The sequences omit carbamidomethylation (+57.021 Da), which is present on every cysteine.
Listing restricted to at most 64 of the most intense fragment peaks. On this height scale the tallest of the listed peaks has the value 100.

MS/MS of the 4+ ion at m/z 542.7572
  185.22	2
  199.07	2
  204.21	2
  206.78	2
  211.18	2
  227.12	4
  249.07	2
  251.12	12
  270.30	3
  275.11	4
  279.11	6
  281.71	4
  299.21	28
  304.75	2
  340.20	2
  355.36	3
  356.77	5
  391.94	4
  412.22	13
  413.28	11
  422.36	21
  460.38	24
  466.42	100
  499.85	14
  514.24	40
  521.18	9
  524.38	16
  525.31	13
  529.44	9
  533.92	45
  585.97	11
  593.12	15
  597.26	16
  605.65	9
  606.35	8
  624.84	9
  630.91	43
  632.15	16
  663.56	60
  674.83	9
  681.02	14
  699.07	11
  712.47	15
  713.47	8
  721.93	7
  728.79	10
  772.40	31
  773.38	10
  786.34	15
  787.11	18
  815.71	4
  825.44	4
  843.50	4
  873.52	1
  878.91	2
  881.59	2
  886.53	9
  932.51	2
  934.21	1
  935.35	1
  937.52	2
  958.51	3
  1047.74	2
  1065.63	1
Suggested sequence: DYLKDHPELVDMDGQHAGK
Confidence: almost certain, 99%
Modifications: none | Molecular formula: C93H142N26O32S | Share of listed intensity explained: 62% | Bonds covered: 12 of 18 | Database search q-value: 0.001 | Species: Staphylococcus aureus | Residues the ladder does not order: D1-Y2, K4-H6, P7-E8, G14-Q15, A17-G18
Ions assigned: 275.11 [y3] | 412.22 [y4] | 597.26 [y6] | 299.21 [y6(2+)] | 712.47 [y7] | 356.77 [y7(2+)] | 843.50 [y8] | 422.36 [y8(2+)] | 958.51 [y9] | 529.44 [y10(2+)] | 585.97 [y11(2+)] | 699.07 [y13(2+)] | 466.42 [y13(3+)] | 593.12 [y16(3+)] | 630.91 [y17(3+)] | 279.11 [b2] | 772.40 [b6] | 499.85 [b8(2+)] | 605.65 [b10(2+)] | 663.56 [b11(2+)] | 728.79 [b12(2+)] | 786.34 [b13(2+)] | 878.91 [b15(2+)] | 674.83 [b18(3+)] | 251.12 [a2] | 713.47 [y7+i] | 773.38 [b6+i]

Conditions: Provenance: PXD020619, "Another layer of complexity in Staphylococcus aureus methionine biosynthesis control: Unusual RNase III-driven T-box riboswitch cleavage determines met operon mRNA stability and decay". The sample material stems from Staphylococcus aureus subsp. aureus str. Newman. The sample: strain: Newman; material: cells; medium: chemically defined medium without methionine; treatment: methionine addition after methionine deprivation; dose: 10 mM methionine. Digestion enzyme: trypsin. Expect fragment mass errors of up to 0.5 m/z.